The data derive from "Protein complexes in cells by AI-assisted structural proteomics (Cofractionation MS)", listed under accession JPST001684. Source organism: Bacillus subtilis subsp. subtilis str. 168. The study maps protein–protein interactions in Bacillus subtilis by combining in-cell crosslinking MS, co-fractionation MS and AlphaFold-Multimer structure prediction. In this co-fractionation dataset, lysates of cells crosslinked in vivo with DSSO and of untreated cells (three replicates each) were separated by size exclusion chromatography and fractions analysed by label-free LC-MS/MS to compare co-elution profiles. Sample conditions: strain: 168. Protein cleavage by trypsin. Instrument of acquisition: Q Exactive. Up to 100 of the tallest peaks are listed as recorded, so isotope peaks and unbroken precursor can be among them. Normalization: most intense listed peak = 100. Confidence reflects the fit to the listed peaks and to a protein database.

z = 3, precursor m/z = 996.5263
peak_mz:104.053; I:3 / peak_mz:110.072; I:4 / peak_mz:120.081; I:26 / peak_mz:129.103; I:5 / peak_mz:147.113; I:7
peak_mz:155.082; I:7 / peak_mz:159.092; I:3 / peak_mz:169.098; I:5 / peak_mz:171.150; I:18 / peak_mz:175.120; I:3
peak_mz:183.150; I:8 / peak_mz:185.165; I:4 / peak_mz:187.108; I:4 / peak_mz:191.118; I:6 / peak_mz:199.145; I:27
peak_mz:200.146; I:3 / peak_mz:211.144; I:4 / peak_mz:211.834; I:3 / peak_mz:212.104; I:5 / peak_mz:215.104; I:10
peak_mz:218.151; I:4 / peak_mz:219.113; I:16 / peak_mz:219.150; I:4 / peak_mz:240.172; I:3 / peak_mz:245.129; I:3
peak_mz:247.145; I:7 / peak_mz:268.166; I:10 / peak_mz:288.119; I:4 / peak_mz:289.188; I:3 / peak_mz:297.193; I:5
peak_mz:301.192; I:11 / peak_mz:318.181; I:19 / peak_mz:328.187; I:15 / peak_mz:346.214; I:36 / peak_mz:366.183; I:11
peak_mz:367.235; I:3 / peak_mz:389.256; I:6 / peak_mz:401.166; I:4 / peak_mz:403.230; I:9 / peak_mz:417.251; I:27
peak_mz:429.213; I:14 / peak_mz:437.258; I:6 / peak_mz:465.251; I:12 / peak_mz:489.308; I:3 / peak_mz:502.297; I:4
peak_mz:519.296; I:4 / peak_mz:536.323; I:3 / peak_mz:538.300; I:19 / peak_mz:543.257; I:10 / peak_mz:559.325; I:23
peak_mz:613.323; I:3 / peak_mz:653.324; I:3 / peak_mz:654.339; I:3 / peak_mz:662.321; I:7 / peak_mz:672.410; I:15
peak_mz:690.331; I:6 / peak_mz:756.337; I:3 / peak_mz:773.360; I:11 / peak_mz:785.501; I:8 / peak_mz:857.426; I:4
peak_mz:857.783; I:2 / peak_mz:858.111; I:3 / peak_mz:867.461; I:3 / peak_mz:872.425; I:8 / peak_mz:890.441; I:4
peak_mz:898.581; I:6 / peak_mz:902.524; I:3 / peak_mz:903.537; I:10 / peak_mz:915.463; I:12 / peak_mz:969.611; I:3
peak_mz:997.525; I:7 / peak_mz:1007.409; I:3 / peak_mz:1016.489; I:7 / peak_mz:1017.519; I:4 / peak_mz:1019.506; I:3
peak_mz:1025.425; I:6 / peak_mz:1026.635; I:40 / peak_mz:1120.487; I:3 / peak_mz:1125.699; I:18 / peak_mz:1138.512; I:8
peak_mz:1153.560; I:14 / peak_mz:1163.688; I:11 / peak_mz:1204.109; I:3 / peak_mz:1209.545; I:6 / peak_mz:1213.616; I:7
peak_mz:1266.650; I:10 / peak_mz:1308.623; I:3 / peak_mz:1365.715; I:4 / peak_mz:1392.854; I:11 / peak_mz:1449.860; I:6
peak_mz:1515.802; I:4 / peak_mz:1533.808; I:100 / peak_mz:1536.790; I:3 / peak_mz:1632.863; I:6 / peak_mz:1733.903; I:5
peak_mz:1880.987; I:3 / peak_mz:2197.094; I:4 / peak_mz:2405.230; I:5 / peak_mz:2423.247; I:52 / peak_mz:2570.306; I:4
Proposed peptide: AGMTYSDIDAIAVTEGPGLVGALLIGVNAAK
Confidence: high
PTMs: none; Chemical formula: C132H219N33O43S; Calculated mass: 2986.5685 Da; Matched intensity: 25%; Bonds covered: 18 of 30; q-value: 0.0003; Organism: Bacillus subtilis; Neutral mass: 2986.557 Da; Residues the ladder does not order: A1-A10, T14-E15, P17-L19
Labelled peaks: 104.05 Imm-M, 129.10 y1-H2O, 147.11 y1, 212.10 GPG internal, 218.15 y2, 268.17 PGL internal, 288.12 TEG internal, 289.19 y3, 328.19 y7-NH3++, 367.24 PGLV internal, 403.23 y4, 502.30 y5, 559.33 y6, 672.41 y7, 785.50 y8, 898.58 y9, 969.61 y10, 1007.41 b10-H2O, 1025.43 b10, 1026.64 y11, 1120.49 b11-H2O, 1125.70 y12, 1138.51 b11, 1209.55 b12, 1308.62 b13, 1392.85 y15, 1449.86 y16